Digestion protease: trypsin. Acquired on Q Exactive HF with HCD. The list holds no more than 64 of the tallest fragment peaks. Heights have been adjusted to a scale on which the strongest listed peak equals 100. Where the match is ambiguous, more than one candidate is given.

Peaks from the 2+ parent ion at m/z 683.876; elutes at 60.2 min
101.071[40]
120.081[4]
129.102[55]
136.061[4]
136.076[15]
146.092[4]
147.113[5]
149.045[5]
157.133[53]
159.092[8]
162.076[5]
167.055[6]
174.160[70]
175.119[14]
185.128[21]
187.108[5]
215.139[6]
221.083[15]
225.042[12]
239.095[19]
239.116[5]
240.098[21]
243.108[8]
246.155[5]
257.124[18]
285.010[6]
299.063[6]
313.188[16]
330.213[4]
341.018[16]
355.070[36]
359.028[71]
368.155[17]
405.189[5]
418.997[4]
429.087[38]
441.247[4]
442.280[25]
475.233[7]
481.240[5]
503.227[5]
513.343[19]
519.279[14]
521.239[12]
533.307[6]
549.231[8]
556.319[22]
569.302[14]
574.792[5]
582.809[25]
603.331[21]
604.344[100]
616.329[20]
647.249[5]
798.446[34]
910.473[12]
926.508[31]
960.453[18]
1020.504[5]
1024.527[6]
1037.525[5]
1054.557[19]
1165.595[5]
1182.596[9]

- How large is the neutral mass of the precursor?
  Computed: 1365.737 Da. Method: (m/z − 1.00728) × 2.

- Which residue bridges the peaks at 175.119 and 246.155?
  They sit 71.036 apart, and that matches alanine (A) (residue mass 71.037).

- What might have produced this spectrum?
  AIQQQIENPVAR (99%)

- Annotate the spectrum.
  175.119 -> y1 | 246.155 -> y2 | 442.280 -> y4 | 556.319 -> y5 | 798.446 -> y7 | 926.508 -> y8 | 1054.557 -> y9 | 185.128 -> b2 | 313.188 -> b3 | 441.247 -> b4 | 569.302 -> b5 | 1037.525 -> y9-NH3 | 519.279 -> y9-NH3++ | 1165.595 -> y10-NH3 | 582.809 -> y10-H2O++ | 157.133 -> a2 | 101.071 -> imm Q

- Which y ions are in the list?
  y1, y2, y4, y5, y7, y8 and y9.